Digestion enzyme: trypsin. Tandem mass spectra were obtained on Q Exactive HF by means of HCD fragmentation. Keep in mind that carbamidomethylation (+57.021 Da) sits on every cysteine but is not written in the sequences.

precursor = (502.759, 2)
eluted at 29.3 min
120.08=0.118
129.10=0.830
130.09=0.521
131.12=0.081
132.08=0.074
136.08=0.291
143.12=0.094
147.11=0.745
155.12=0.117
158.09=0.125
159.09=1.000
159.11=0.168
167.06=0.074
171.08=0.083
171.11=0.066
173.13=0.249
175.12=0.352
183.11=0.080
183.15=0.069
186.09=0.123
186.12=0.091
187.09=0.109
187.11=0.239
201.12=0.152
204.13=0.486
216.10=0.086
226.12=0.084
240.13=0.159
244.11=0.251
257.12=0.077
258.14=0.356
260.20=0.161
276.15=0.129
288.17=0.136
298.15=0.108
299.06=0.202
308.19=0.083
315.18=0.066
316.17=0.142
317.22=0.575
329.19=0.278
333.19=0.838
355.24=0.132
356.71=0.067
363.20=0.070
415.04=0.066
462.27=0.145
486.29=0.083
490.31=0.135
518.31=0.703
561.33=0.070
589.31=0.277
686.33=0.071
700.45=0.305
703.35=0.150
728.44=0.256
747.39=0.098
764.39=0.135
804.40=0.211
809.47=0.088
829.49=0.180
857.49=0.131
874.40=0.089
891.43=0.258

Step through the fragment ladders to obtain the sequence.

The precursor appears at m/z 502.759 with charge 2+; its neutral mass is 1003.503 Da.

y series | from C-terminus | start H2O + H+ (19.018):
y1 147.11: +128.09 = K
y2 333.19: +186.08 = W
y ion 589.31: +256.12 = possibly Q + Q
y ion 703.35: +114.04 = N
y ion 804.40: +101.05 = T
y ion 891.43: +87.03 = S
What remains between the final y ion and the whole peptide (MH+)? 113.08 = L/I

Putting the steps together: LSTN[256.12]WK. This is not a full sequence. Each L may be isoleucine.

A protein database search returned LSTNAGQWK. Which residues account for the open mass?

AGQ weighs 256.117, for the gap of 256.12.
The whole peptide comes to 1003.509 Da, against 1003.503 measured.

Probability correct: 0.99
Matched peaks: {"y1": 147.11, "y2": 333.19, "y5": 589.31, "y6": 703.35, "y7": 804.40, "y8": 891.43, "b2": 201.12, "y1-H2O": 129.10, "y1-NH3": 130.09, "y2-H2O": 315.18, "y2-NH3": 316.17, "y6-NH3": 686.33, "y8-NH3": 874.40, "b2-H2O": 183.11, "a2": 173.13, "internal-AGQ": 257.12, "immonium W": 159.09}
Likely also present: RVVYPLEK/2 at m/z 502.30, with y2 276.15, b3 355.24, y4 486.29, b6 728.44, b7 857.49